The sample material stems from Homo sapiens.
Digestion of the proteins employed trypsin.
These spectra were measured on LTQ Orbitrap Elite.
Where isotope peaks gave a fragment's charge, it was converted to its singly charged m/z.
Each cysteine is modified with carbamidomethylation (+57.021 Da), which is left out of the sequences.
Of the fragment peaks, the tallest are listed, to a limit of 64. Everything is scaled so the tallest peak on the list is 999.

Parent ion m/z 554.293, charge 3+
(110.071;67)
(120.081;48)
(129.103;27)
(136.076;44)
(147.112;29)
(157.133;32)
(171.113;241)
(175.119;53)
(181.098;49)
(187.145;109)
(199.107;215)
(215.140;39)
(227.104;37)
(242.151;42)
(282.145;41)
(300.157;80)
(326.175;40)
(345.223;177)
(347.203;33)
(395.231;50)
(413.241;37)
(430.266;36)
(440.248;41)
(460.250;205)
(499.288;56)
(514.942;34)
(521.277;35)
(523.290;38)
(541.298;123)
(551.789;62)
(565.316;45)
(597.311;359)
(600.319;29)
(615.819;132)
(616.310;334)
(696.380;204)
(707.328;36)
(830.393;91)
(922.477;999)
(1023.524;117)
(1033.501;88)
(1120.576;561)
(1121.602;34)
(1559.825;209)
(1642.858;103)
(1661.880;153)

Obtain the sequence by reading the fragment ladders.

A precursor at m/z 554.293 with charge 3+ means a neutral mass of 1659.857 Da.

y ions: C-terminus first, starting mass water plus a proton (19.018):
y1 175.119: +156.101 = R
y3 345.223: +170.104 = a gap that fits A + V, or G + L/I (order open)
y4 460.250: +115.027 = a mass that would fit D
y5 597.311: +137.061 = H
y6 696.380: +99.069 = V
y8 922.477: +226.097 = a gap that fits E + P (order open)
y9 1023.524: +101.047 = T
y10 1120.576: +97.052 = P
y 1559.825: +439.249 = a stretch of undetermined residues
From the end of the y ladder to the whole peptide (MH+): 101.04 = T

Here is the b series, read from the N-terminus and starting from a proton (1.007):
b2 199.107: +198.100 = a gap that fits P + T (order open)
b3 300.157: +101.050 = T
b4 413.241: +113.084 = L/I
b5 541.298: +128.057 = Q

Across the two ladders, b 199.107 to the complement of y 1559.825: 97.06 = P

What the steps support is TPTLQPT[gap 226.097]VH[gap 115.027][gap 170.104]R; they leave the rest open. L = Leu or Ile.

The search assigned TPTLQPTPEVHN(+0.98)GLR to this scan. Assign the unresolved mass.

226.097 = PE (calculated 226.095)
115.027 = N(+0.98) (calculated 115.027)
170.104 = GL (calculated 170.106)
Its calculated mass is 1659.858 Da, and the precursor gives 1659.857.

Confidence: near certain, 99%
Fragment assignments:
y(1): 175.119
y(3): 345.223
y(4): 460.250
y(5): 597.311
y(6): 696.380
y(8): 922.477
y(9): 1023.524
y(10): 1120.576
y(14): 1559.825
b(2): 199.107
b(3): 300.157
b(4): 413.241
b(5): 541.298
y(10)-H2O++: 551.789
y(11)-H2O++: 615.819
y(11)-NH3++: 616.310
b(2)-H2O: 181.098
b(3)-H2O: 282.145
b(4)-H2O: 395.231
b(5)-H2O: 523.290
a(2): 171.113
internal TL-CO: 187.145
internal TL: 215.140
internal PE: 227.104
internal LQ: 242.151
internal PTLQ: 440.248
H immonium: 110.071